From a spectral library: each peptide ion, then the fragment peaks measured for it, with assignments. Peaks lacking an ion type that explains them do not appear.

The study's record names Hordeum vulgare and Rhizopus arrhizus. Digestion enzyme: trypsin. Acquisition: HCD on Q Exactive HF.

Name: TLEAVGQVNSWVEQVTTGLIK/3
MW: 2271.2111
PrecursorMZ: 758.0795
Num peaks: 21
159.091 89 imm. W
186.087 26 int(GQ)
187.144 100 y3^2+
201.085 15 int(EA)
215.139 49 b2
260.194 17 y2
272.159 16 int(TGL)
285.154 12 int(VGQ)
344.182 19 b3
357.175 9 int(VEQ)
415.218 23 b4
430.299 12 y4
531.351 12 y5
632.397 45 y6
699.353 10 b7
731.458 25 y7
842.496 9 y8-NH3
859.516 19 y8
988.559 34 y9
999.494 13 b10
1087.642 21 y10
Conf.: firm, 99%

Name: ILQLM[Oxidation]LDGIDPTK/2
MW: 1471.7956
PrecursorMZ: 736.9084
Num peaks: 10
199.180 54 a2
227.174 36 b2
242.149 31 int(LQ)
345.213 100 y3
355.232 48 b3
460.239 40 y4
630.346 31 y6
745.369 29 y7
858.450 35 y8
1005.485 31 y9
Conf.: firm, 99%